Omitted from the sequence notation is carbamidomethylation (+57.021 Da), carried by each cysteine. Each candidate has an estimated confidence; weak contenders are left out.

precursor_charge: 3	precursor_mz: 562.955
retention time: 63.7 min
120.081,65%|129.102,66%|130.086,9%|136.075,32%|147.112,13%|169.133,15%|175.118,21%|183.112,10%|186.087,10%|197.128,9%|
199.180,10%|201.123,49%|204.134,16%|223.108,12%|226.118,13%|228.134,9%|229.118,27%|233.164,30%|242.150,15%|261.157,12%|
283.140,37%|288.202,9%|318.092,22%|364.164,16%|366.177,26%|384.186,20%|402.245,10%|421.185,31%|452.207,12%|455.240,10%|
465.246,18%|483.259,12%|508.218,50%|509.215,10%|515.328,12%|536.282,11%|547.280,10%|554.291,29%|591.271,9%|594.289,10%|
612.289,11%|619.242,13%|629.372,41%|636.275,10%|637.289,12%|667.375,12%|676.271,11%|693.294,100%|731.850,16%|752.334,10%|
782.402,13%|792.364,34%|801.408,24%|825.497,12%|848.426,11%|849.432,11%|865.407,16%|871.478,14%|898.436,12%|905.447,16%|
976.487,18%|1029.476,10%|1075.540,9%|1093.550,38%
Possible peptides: {"VEPGQTVALVGQSGCGK": "confident"}
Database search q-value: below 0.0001; Precursor neutral mass: 1685.843 Da
Fragment matches:
  129.102 y1-H2O
  130.086 y1-NH3
  147.112 y1
  201.123 a2
  204.134 y2
  229.118 b2
  283.140 internal PGQ
  364.164 y3
  384.186 internal PGQT
  421.185 y4
  508.218 y5
  554.291 internal PGQTVA
  594.289 b6-H2O
  636.275 y6
  676.271 y7-NH3
  693.294 y7
  782.402 b8
  792.364 y8
  905.447 y9
  976.487 y10

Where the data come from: Species: Mytilus edulis. The sample: material: digestive gland mitochondria; extract: phosphoprotein enrichment; treatment: hypoxia-reoxygenation (10 min anoxia, 15 min reoxygenation). The proteins had been digested by trypsin. Note that the instrument was Q Exactive.